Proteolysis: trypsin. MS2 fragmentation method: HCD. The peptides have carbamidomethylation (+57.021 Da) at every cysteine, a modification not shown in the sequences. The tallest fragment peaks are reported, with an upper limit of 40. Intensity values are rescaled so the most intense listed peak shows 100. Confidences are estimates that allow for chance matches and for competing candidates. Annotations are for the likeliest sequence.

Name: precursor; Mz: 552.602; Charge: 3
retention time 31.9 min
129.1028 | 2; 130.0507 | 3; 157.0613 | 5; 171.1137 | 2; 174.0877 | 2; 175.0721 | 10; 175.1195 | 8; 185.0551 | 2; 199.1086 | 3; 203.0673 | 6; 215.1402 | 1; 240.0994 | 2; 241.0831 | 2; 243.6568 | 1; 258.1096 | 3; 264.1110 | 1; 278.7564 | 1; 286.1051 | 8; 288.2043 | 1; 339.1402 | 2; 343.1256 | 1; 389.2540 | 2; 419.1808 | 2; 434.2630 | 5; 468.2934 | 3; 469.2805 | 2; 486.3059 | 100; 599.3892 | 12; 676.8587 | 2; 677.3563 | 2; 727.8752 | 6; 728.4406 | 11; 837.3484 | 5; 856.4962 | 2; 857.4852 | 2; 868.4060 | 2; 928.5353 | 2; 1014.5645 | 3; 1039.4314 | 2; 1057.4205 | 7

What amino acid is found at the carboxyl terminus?
It is arginine (R).

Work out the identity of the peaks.
y1 at 175.1195, y2 at 288.2043, y3 at 389.2540, y4 at 486.3059, y4^2 at 243.6568, y5 at 599.3892, y6 at 728.4406, y7 at 856.4962, y9 at 1014.5645, y13^2 at 676.8587, b2 at 203.0673, b11 at 1057.4205, y4-H2O at 468.2934, y4-NH3 at 469.2805, b2-H2O at 185.0551, b3-H2O at 286.1051, b4-H2O at 343.1256, b11-H2O at 1039.4314, a2 at 175.0721, PT-CO internal at 171.1137, PT internal at 199.1086, TI internal at 215.1402, QE-H2O internal at 240.0994, QE internal at 258.1096, GSGH internal at 339.1402, y13^2 M+1 at 677.3563

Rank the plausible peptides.
1. N[Deamidated]STGSGHSAQELPTIR (prob. 90%)

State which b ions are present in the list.
b2 and b11.